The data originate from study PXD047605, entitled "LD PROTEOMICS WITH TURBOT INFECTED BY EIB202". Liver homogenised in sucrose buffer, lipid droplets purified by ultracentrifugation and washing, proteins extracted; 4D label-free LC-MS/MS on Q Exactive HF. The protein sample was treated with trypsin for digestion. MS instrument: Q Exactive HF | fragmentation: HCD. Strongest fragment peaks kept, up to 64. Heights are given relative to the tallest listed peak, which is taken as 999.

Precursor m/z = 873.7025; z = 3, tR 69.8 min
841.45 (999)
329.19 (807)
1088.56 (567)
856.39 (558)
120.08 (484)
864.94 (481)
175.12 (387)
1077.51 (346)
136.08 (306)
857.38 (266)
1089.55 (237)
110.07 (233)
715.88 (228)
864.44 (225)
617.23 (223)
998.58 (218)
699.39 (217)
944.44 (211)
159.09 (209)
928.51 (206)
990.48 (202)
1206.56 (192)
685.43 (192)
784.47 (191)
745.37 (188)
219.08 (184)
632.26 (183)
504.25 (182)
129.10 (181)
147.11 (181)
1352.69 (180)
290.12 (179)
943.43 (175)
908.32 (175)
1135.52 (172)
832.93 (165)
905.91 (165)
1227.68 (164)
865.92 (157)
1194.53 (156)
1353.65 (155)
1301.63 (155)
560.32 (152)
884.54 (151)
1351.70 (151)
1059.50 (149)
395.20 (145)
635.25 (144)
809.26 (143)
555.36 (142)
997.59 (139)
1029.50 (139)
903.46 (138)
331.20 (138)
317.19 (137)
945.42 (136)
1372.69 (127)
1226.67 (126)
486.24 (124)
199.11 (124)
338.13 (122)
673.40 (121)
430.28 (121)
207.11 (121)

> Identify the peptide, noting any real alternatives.
AC(cam)MEEGMVPTC(cam)FESSDDLGGLWK 0.99

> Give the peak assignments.
120.08,imm(F)
129.10,y1-H2O
147.11,y1
159.09,imm(W)
560.32,y5
635.25,int PTC(cam)FE
673.40,y6
809.26,b7
856.39,y15^2
903.46,y8
905.91,y16^2
908.32,b8
990.48,y9
1059.50,y10-H2O
1077.51,y10
1194.53,y21^2
1206.56,y11
1353.65,y12
Further peaks fit a co-eluting peptide: M(ox)AALTPGFSGADIANVC(cam)NEAALIAAR (3+, m/z 874.10): y1 175.12, b2 219.08, b3 290.12, y3 317.19, y4 430.28, b5 504.25, y7 685.43, y13 1372.69